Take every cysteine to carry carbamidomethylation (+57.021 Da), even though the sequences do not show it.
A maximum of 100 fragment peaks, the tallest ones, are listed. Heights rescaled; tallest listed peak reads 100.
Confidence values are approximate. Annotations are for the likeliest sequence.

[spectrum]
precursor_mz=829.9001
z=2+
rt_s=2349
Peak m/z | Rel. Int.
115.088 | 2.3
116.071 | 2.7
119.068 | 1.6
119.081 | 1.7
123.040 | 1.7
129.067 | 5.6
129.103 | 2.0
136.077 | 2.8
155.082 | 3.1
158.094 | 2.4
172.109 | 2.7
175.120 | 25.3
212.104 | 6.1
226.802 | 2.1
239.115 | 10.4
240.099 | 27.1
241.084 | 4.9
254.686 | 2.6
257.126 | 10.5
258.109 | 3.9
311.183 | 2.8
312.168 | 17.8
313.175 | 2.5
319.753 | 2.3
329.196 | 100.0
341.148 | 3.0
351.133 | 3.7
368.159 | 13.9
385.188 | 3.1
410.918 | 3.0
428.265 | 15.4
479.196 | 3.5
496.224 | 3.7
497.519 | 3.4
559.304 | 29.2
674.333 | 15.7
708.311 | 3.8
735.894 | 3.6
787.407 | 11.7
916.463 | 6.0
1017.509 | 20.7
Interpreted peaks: y1 +R 175.120 | y3 +PG 329.196 | y4 +V 428.265 | y5 +M 559.304 | y6 +D 674.333 | y8 +EL 916.463 | y9 +T 1017.509 | b2 +QQ 257.126 | b3 +Q 385.188 | y1-17 158.094 | y3-18 311.183 | y3-17 312.168 | b2-18 239.115 | b2-17 240.099 | b3-17 368.159 | b4-17 496.224 | internal PG 155.082 | internal QQ[+0.9840] 258.109
Putative IDs:
1) QQQQQ[+0.9840]TELDMVPGR 0.60
2) QQQQ[+0.9840]QTELDMVPGR 0.35
Localization is not certain.
Source protein: Aryl hydrocarbon receptor nuclear translocator (ARNT, P27540) | Species: Homo sapiens | Measured neutral mass: 1657.786 Da

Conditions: The sample under study is from Homo sapiens. Enzyme: trypsin. Fragmentation technique: HCD.